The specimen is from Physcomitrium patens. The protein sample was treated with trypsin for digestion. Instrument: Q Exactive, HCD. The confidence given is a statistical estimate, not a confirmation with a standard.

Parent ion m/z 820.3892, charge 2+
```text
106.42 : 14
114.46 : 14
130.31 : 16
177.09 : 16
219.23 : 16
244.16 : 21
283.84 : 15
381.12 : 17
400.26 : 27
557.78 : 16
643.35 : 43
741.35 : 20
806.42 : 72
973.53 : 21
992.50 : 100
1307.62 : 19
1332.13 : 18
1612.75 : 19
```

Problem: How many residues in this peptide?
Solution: A total of 15 residues.

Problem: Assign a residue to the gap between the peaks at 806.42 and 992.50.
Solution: The two peaks differ by 186.08; this matches tryptophan (W), residue mass 186.08.

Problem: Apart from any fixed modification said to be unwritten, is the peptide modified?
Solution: No modification to report.

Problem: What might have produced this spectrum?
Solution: ASSSDSIWYGADRPK, 0.99

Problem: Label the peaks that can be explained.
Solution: 244.16 (y2), 400.26 (y3), 643.35 (y6), 741.35 (y13++), 806.42 (y7), 992.50 (y8), 1307.62 (y11)

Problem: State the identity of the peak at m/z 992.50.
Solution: At m/z 992.50: y8, corresponding to the last 8 residues (WYGADRPK), charge 1+.

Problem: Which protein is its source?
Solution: Chlorophyll a-b binding protein, chloroplastic (LOC112290542, A9S6S7), residues 40 to 54.

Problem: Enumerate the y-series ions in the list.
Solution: y2, y3, y6, y7, y8, y11 and y13.

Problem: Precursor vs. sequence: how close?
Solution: m/z (calc) = 820.3892; error = 0.0 ppm.